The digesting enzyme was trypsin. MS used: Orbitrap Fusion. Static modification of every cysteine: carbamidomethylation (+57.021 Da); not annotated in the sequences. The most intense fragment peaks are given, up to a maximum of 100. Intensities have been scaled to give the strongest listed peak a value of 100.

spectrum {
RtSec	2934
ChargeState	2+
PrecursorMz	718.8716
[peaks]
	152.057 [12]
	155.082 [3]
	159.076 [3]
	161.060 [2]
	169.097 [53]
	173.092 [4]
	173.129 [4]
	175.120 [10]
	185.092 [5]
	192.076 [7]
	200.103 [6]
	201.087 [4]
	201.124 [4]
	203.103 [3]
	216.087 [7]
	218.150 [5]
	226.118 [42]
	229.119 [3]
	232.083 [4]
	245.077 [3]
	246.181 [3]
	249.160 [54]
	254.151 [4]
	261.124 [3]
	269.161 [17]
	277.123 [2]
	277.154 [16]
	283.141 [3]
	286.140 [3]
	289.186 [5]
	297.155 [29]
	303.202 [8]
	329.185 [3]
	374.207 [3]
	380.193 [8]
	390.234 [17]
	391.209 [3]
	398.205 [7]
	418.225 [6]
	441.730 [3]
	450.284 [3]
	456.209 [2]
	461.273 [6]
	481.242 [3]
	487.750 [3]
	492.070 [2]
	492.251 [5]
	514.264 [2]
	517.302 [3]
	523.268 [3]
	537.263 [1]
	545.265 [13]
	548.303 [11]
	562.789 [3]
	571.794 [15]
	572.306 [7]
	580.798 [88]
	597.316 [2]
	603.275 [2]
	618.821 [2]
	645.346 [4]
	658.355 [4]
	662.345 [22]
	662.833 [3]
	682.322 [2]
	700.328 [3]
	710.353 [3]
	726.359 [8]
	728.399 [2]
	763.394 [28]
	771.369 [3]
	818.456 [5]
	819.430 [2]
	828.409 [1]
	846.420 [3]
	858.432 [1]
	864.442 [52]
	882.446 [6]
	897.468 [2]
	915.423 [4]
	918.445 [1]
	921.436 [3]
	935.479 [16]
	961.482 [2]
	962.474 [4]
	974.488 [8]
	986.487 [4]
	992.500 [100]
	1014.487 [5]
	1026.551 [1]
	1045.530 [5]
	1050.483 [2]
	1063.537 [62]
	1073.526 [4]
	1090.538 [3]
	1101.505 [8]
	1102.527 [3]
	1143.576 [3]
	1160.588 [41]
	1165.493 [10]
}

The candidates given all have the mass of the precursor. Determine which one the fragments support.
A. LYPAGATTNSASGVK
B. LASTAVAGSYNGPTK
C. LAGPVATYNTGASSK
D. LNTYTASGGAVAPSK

(A)
Counting the matched b and y ions gives 15 for A, 0 for B, 1 for C and 2 for D.

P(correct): 99%
Interpreted peaks:
- y11+, 992.50
- y13++, 580.80
- y12+, 1063.54
- a2+, 249.16
- int(PA), 169.10
- y9+, 864.44
- int(PAG), 226.12
- y13+, 1160.59
- int(PAGA), 297.16
- y8+, 763.39
- y7+, 662.35
- y4+, 390.23
- b2+, 277.15
- y10+, 935.48
- y13-H2O++, 571.79
- y6+, 548.30
- y11-H2O+, 974.49
- y3+, 303.20
- int(PAGAT), 398.21
- y5+, 461.27
- int(AGA), 200.10
- y12-H2O+, 1045.53
- int(TT-H2O), 185.09
- int(AT), 173.09
- int(AT-H2O), 155.08
- y2+, 246.18
- b3+, 374.21
- int(SA), 159.08
- int(YP), 261.12
- y11-H2O++, 487.75
- int(TT), 203.10
- y12-H2O++, 523.27
- precursor-NH3++, 710.35
- y10-NH3+, 918.45